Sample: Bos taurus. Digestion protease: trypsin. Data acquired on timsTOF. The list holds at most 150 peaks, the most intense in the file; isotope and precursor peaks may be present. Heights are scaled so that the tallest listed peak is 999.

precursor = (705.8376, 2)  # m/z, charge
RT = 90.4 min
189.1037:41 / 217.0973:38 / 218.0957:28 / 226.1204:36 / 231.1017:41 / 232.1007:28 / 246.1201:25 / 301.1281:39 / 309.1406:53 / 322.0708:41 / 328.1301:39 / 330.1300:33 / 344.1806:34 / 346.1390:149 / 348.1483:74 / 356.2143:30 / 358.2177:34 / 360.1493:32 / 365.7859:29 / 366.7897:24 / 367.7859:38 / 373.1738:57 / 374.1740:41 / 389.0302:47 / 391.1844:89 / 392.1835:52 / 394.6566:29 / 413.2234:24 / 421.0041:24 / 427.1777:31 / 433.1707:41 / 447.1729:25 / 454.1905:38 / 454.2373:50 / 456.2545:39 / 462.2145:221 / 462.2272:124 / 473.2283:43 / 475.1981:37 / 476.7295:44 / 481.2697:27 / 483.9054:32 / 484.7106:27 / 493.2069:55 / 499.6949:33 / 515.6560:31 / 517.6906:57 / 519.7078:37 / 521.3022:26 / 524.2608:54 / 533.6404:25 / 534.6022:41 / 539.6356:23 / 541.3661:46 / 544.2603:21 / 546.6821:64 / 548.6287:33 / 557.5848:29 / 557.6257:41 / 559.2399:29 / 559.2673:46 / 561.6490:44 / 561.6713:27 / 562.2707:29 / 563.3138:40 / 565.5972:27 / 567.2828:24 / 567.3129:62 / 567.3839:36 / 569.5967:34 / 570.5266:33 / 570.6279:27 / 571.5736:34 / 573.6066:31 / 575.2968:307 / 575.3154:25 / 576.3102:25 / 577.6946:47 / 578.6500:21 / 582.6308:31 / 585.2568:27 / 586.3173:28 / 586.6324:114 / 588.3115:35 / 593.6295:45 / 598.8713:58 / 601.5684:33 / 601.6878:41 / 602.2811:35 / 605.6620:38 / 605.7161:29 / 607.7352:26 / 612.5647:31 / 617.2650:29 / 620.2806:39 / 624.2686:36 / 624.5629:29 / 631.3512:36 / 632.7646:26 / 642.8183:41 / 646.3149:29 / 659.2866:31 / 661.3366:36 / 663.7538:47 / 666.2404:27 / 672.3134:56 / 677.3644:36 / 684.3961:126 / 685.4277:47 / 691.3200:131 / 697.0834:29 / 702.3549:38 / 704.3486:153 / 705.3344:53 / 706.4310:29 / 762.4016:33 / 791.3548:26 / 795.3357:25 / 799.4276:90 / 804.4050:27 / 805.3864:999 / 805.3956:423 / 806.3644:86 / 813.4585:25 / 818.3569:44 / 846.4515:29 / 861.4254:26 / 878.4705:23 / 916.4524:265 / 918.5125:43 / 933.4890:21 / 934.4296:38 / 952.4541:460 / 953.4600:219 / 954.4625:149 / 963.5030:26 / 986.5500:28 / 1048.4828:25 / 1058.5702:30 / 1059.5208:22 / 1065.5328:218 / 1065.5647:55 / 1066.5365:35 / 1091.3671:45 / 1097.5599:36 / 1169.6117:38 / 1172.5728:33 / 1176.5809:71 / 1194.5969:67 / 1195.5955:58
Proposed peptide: CLELFTELAEDK (99%)
Calculated monoisotopic mass: 1409.6748 Da; Mass error: -10.0 ppm; Share of listed intensity explained: 29%; Source protein: Heat shock protein HSP 90-alpha (HSP90AA1, Q76LV2); Protein's organism: Bos taurus; Order not shown by the fragments: C1-L2, T6-E7, A9-K12
Marked peaks:
462.2145 y4
575.2968 y5
805.3956 y7
952.4541 y8
476.7295 y8(2+)
1065.5328 y9
217.0973 b2
346.1390 b3
934.4296 y8-18
524.2608 y9-18(2+)
1176.5809 y10-18
328.1301 b3-18
818.3569 b7-18
189.1037 a2
344.1806 int(TEL)
356.2143 int(LEL)
953.4600 y8 M+1
954.4625 y8 M+2
1066.5365 y9 M+1